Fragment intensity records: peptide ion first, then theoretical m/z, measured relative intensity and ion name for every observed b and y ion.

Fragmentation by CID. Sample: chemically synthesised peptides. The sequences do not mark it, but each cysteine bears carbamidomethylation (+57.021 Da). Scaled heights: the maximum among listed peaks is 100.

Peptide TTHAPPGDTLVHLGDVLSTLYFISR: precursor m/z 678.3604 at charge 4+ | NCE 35
    261.655,1 y(4)^2
    262.151,10 y(2)
    340.162,1 b(3)
    343.187,8 y(5)^2
    375.235,17 y(3)
    389.180,1 b(8)^2
    399.729,4 y(6)^2
    411.199,2 b(4)
    439.704,1 b(9)^2
    447.570,1 b(13)^3
    450.253,3 y(7)^2
    493.769,6 y(8)^2
    496.246,1 b(10)^2
    508.251,1 b(5)
    522.303,49 y(4)
    537.942,5 b(16)^3
    540.963,1 y(14)^3
    545.780,1 b(11)^2
    550.311,3 y(9)^2
    575.637,33 b(17)^3
    599.845,1 y(10)^2
    604.648,12 b(18)^3
    614.309,8 b(12)^2
    638.330,3 b(19)^3
    645.363,3 y(17)^3
    685.367,100 y(5)
    699.362,1 b(14)^2
    702.713,1 y(19)^3
    730.379,50 b(21)^3
    742.411,1 y(13)^2
    756.876,6 b(15)^2
    767.414,2 y(21)^3
    777.353,1 b(8)
    779.402,40 b(22)^3
    791.093,1 y(22)^3
    798.451,13 y(6)
    806.410,39 b(16)^2
    810.941,5 y(14)^2
    817.097,59 b(23)^3
    836.780,1 y(23)^3
    846.108,31 b(24)^3
    860.475,2 y(15)^2
    862.952,35 b(17)^2
    870.462,1 y(24)^3
    899.499,5 y(7)
    906.468,12 b(18)^2
    917.017,2 y(16)^2
    956.992,46 b(19)^2
    967.541,1 y(17)^2
    986.531,6 y(8)
    991.484,1 b(10)
    1013.534,34 b(20)^2
    1053.565,1 y(19)^2
    1090.553,1 b(11)
    1095.066,11 b(21)^2
    1099.615,1 y(9)
    1168.600,5 b(22)^2
    1225.142,1 b(23)^2

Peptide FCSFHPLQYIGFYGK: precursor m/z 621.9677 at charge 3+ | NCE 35
    204.134,1 y(2)
    286.147,1 y(5)^2
    308.106,10 b(2)
    340.136,1 b(5)^2
    342.689,1 y(6)^2
    367.198,1 y(3)
    395.138,1 b(3)
    424.221,1 y(7)^2
    445.205,4 b(7)^2
    488.250,1 y(8)^2
    509.234,8 b(8)^2
    514.266,2 y(4)
    542.207,1 b(4)
    544.792,1 y(9)^2
    571.287,20 y(5)
    590.766,9 b(9)^2
    593.319,17 y(10)^2
    647.308,4 b(10)^2
    661.848,3 y(11)^2
    675.819,1 b(11)^2
    679.266,6 b(5)
    684.372,6 y(6)
    735.382,6 y(12)^2
    776.318,1 b(6)
    778.898,100 y(13)^2
    830.884,1 b(13)^2
    847.435,9 y(7)
    858.914,20 y(14)^2
    859.395,20 b(14)^2
    889.403,1 b(7)
    975.493,6 y(8)
    1017.461,2 b(8)
    1088.578,1 y(9)
    1180.524,2 b(9)
    1185.630,4 y(10)
    1322.689,1 y(11)

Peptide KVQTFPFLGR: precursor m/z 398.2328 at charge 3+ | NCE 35
    173.116,1 y(3)^2
    175.119,1 y(1)
    228.171,1 b(2)
    229.142,2 b(4)^2
    232.140,9 y(2)
    246.650,1 y(4)^2
    295.176,100 y(5)^2
    302.676,15 b(5)^2
    345.224,17 y(3)
    351.203,14 b(6)^2
    356.229,2 b(3)
    368.711,3 y(6)^2
    419.235,1 y(7)^2
    424.737,7 b(7)^2
    457.277,24 b(4)
    481.279,7 b(8)^2
    483.264,1 y(8)^2
    492.293,11 y(4)
    509.790,1 b(9)^2
    532.798,1 y(9)^2
    589.346,53 y(5)
    604.345,37 b(5)
    701.398,1 b(6)
    736.414,1 y(6)
    837.462,1 y(7)
    848.466,2 b(7)
    961.551,1 b(8)
    965.520,1 y(8)

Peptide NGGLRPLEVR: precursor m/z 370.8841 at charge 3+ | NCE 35
    172.072,11 b(2)
    175.119,2 y(1)
    202.119,1 y(3)^2
    229.093,6 b(3)
    249.643,1 b(5)^2
    258.661,1 y(4)^2
    274.187,18 y(2)
    298.169,3 b(6)^2
    307.187,34 y(5)^2
    342.177,5 b(4)
    354.711,2 b(7)^2
    385.238,49 y(6)^2
    403.230,19 y(3)
    419.233,3 b(8)^2
    441.780,26 y(7)^2
    468.767,1 b(9)^2
    470.290,100 y(8)^2
    498.801,48 y(9)^2
    516.314,3 y(4)
    595.331,1 b(6)
    613.367,8 y(5)
    708.415,1 b(7)
    837.458,1 b(8)

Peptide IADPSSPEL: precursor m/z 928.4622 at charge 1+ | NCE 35
    300.155,1 b(3)
    358.197,23 y(3)
    397.208,1 b(4)
    445.229,10 y(4)
    484.240,3 b(5)
    532.261,1 y(5)
    571.272,100 b(6)
    629.314,85 y(6)
    668.325,4 b(7)
    744.341,49 y(7)
    797.368,33 b(8)
    815.378,4 y(8)

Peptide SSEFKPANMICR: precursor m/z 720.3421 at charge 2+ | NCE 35
    304.114,5 b(3)
    335.150,1 y(2)
    338.669,1 b(6)^2
    374.187,1 b(7)^2
    431.207,1 y(7)^2
    431.209,1 b(8)^2
    448.234,1 y(3)
    451.182,6 b(4)
    495.255,4 y(8)^2
    496.729,1 b(9)^2
    568.789,9 y(9)^2
    579.274,3 y(4)
    579.277,3 b(5)
    633.286,2 b(11)^2
    633.310,2 y(10)^2
    676.330,3 b(6)
    676.826,3 y(11)^2
    693.317,3 y(5)
    747.367,1 b(7)
    764.354,3 y(6)
    861.407,100 y(7)
    861.410,100 b(8)
    989.502,7 y(8)
    992.451,1 b(9)
    1105.535,1 b(10)
    1136.570,2 y(9)
    1265.565,1 b(11)
    1265.613,1 y(10)

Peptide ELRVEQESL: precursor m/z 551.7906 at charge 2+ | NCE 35
    219.134,27 y(2)
    243.134,2 b(2)
    314.177,1 b(5)^2
    348.177,8 y(3)
    378.206,1 b(6)^2
    399.235,11 b(3)
    430.727,1 y(7)^2
    442.727,12 b(7)^2
    476.235,11 y(4)
    486.243,100 b(8)^2
    498.303,6 b(4)
    605.278,3 y(5)
    627.346,18 b(5)
    704.346,8 y(6)
    755.405,23 b(6)
    860.447,6 y(7)
    884.447,46 b(7)
    971.479,14 b(8)
    973.531,1 y(8)

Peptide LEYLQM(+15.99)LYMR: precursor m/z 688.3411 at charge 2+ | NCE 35
    243.134,16 b(2)
    306.159,16 y(2)
    365.175,1 y(5)^2
    406.197,24 b(3)
    429.204,5 y(6)^2
    469.223,32 y(3)
    519.281,11 b(4)
    567.278,100 y(8)^2
    582.307,17 y(4)
    631.799,8 y(9)^2
    647.340,12 b(5)
    729.342,33 y(5)
    794.375,9 b(6)
    857.401,54 y(6)
    907.459,19 b(7)
    970.485,27 y(7)
    1070.523,16 b(8)
    1133.548,50 y(8)
    1201.563,16 b(9)
    1262.591,1 y(9)

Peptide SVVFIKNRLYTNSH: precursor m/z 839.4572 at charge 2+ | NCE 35
    243.109,5 y(2)
    286.176,14 b(3)
    357.152,6 y(3)
    433.245,17 b(4)
    458.199,39 y(4)
    529.329,2 b(9)^2
    546.329,12 b(5)
    566.797,11 y(9)^2
    610.861,6 b(10)^2
    621.263,31 y(5)
    623.339,13 y(10)^2
    661.385,5 b(11)^2
    674.424,5 b(6)
    696.873,64 y(11)^2
    718.406,18 b(12)^2
    734.347,27 y(6)
    746.407,50 y(12)^2
    761.922,55 b(13)^2
    788.466,17 b(7)
    890.448,23 y(7)
    944.568,32 b(8)
    1004.491,69 y(8)
    1057.652,59 b(9)
    1132.586,63 y(9)
    1220.715,100 b(10)
    1245.670,19 y(10)
    1321.763,14 b(11)
    1392.738,22 y(11)
    1435.806,25 b(12)
    1491.807,4 y(12)
    1522.838,29 b(13)

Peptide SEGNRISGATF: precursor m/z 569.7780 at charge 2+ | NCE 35
    166.086,5 y(1)
    217.082,9 b(2)
    267.134,53 y(2)
    272.627,1 b(5)^2
    274.103,2 b(3)
    329.169,1 b(6)^2
    338.171,2 y(3)
    376.208,1 y(7)^2
    388.146,2 b(4)
    395.193,4 y(4)
    401.196,1 b(8)^2
    436.715,7 b(9)^2
    461.741,10 y(9)^2
    482.225,22 y(5)
    487.239,100 b(10)^2
    526.262,2 y(10)^2
    544.247,15 b(5)
    595.309,8 y(6)
    657.331,51 b(6)
    744.363,36 b(7)
    751.410,3 y(7)
    801.385,12 b(8)
    865.453,2 y(8)
    872.422,88 b(9)
    922.474,23 y(9)
    973.470,24 b(10)
    1051.517,1 y(10)

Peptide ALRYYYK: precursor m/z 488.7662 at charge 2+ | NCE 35
    147.113,21 y(1)
    185.128,5 b(2)
    310.176,13 y(2)
    318.655,2 y(4)^2
    334.182,19 b(5)^2
    341.230,13 b(3)
    396.706,15 y(5)^2
    415.713,16 b(6)^2
    453.248,22 y(6)^2
    473.239,25 y(3)
    504.293,7 b(4)
    636.303,15 y(4)
    667.356,47 b(5)
    792.404,9 y(5)
    830.420,100 b(6)
    905.488,2 y(6)

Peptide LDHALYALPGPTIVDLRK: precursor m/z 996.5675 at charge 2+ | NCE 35
    303.214,1 y(2)
    366.177,1 b(3)
    416.298,6 y(3)
    437.214,3 b(4)
    497.771,1 b(9)^2
    526.282,1 b(10)^2
    531.325,2 y(4)
    548.330,1 y(10)^2
    550.298,6 b(5)
    604.872,1 y(11)^2
    625.332,1 b(12)^2
    630.393,2 y(5)
    640.390,1 y(12)^2
    713.362,10 b(6)
    731.409,1 b(14)^2
    743.477,1 y(6)
    778.464,1 y(14)^2
    784.399,29 b(7)
    844.525,2 y(7)
    845.464,1 b(16)^2
    882.512,31 y(16)^2
    897.483,58 b(8)
    923.515,6 b(17)^2
    941.578,6 y(8)
    998.599,1 y(9)
    1051.557,1 b(10)
    1095.652,100 y(10)
    1148.610,1 b(11)
    1208.736,16 y(11)
    1249.658,1 b(12)
    1279.773,16 y(12)
    1362.742,2 b(13)
    1442.837,13 y(13)
    1461.810,2 b(14)
    1555.921,4 y(14)
    1576.837,5 b(15)
    1626.958,1 y(15)
    1689.921,1 b(16)
    1846.022,1 b(17)